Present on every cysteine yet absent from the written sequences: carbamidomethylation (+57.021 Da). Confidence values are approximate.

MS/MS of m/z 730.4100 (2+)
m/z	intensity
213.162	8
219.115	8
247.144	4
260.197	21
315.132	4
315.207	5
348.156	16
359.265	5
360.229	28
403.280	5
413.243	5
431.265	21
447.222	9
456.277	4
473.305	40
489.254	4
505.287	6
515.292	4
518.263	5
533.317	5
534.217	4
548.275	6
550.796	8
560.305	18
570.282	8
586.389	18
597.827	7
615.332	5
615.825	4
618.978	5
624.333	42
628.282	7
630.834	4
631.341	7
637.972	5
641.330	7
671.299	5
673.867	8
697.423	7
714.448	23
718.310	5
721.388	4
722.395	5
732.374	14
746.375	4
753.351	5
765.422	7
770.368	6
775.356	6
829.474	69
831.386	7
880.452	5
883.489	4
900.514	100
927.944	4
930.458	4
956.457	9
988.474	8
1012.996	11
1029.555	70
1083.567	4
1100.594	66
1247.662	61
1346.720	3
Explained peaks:
m/z 260.197: y2
m/z 359.265: y3
m/z 473.305: y4
m/z 586.389: y5
m/z 714.448: y6
m/z 829.474: y7
m/z 900.514: y8
m/z 1029.555: y9
m/z 1100.594: y10
m/z 550.796: y10²⁺
m/z 1247.662: y11
m/z 624.333: y11²⁺
m/z 1346.720: y12
m/z 673.867: y12²⁺
m/z 213.162: b2
m/z 360.229: b3
m/z 431.265: b4
m/z 560.305: b5
m/z 631.341: b6
m/z 746.375: b7
m/z 456.277: y4-NH3
m/z 697.423: y6-NH3
m/z 883.489: y8-NH3
m/z 615.332: y11-H2O²⁺
m/z 615.825: y11-NH3²⁺
m/z 247.144: internal VF
m/z 315.132: internal ADQ
m/z 348.156: internal FAE
m/z 447.222: internal VFAE
Plausible peptides:
1) IVFAEADQLNVLK [99%]
Chemical formula: C67H110N16O20 | Calculated mass: 1458.8082 Da | Explained intensity: 77% | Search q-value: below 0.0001 | Measured neutral mass: 1458.805 Da | Stretches of unproven order: L12-K13

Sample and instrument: The origin of the sample is Flavobacterium sp. F52. Experimental condition: material: whole cells; medium: minimal A medium with glucose. The protease here was trypsin. Instrument | Orbitrap Fusion.